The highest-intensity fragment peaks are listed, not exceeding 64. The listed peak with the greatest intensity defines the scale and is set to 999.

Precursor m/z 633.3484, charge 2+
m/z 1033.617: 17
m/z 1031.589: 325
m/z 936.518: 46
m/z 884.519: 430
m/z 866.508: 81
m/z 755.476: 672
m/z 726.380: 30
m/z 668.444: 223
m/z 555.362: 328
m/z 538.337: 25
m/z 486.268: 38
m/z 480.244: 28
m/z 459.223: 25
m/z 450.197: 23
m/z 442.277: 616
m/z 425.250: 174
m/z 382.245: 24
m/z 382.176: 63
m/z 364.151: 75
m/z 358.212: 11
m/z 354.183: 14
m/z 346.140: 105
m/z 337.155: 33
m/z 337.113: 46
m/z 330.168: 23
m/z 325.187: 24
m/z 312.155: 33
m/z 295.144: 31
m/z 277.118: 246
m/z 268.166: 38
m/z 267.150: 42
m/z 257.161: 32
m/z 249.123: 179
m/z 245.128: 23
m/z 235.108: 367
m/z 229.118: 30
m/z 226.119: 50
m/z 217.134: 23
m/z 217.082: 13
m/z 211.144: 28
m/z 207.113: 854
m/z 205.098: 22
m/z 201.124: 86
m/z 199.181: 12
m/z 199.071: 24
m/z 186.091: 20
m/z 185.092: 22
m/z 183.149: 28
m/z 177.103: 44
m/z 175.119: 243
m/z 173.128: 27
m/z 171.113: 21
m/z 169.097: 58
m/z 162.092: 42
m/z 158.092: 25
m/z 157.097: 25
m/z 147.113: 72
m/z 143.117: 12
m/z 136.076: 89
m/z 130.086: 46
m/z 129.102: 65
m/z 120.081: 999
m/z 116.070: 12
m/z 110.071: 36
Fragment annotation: 175.119 [y(1) +R]; 442.277 [y(4) +PAV]; 555.362 [y(5) +L]; 668.444 [y(6) +L]; 755.476 [y(7) +S]; 884.519 [y(8) +E]; 1031.589 [y(9) +F]; 235.108 [b(2) +SF]; 382.176 [b(3) +F]; 158.092 [y(1)-NH3]; 257.161 [y(2)-NH3]; 425.250 [y(4)-NH3]; 538.337 [y(5)-NH3]; 866.508 [y(8)-H2O]; 207.113 [a(2)]; 354.183 [a(3)]; 143.117 [int. AV-CO]; 169.097 [int. PA]; 171.113 [int. AV]; 173.128 [int. SL-CO]; 183.149 [int. LP-CO]; 199.071 [int. ES-H2O]; 201.124 [int. SL]; 211.144 [int. LP]; 217.082 [int. ES]; 249.123 [int. FE-CO]; 267.150 [int. FF-CO]; 268.166 [int. PAV]; 277.118 [int. FE]; 295.144 [int. FF]; 312.155 [int. ESL-H2O]; 330.168 [int. ESL]; 346.140 [int. FES-H2O]; 364.151 [int. FES]; 120.081 [immonium F]
Match: SFFESLLPAVR
Probability correct: 99%
Runners-up: -
PTMs: none
Chemical formula: C60H92N14O16
Error: +0.5 ppm
Share of listed intensity explained: 87%
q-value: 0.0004
Residues whose order the peaks leave open: S1-F2, P8-V10

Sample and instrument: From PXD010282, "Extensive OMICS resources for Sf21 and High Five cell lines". The study covers Spodoptera frugiperda and Trichoplusia ni. Experimental condition: strain: Sf21; material: cells; extract: tryptic peptides, high pH reversed-phase prefractionated; method: MaxQuant Andromeda peak list, HCD FTMS. Peptides were produced with trypsin as the protease. The software merged each recognised isotope cluster into one peak at charge 1.